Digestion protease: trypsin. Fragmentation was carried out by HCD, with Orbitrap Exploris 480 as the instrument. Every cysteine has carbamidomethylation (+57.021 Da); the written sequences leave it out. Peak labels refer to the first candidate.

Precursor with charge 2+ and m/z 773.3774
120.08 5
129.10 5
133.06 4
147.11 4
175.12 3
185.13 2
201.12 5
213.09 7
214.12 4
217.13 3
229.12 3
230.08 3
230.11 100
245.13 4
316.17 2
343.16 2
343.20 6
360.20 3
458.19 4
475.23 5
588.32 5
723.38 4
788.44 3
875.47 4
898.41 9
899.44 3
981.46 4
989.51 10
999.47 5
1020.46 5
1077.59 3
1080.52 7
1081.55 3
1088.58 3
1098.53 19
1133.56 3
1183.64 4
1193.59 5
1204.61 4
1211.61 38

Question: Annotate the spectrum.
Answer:
mz,ion
201.12,a2
229.12,b2
343.16,b3
360.20,y3
458.19,b4
475.23,y4
588.32,y5
788.44,y7
875.47,y8
989.51,y9
1088.58,y10

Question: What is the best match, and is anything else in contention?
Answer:
1) DINDVNSSIIDGRQ (prob. 0.99)

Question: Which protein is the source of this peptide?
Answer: L-lactate dehydrogenase (lldD1, Q1MDB0, Rhizobium johnstonii), residues 367 to 380 (shared; other genes: 5).

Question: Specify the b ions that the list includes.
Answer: b2, b3 and b4.

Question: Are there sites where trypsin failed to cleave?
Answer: 1: after R13.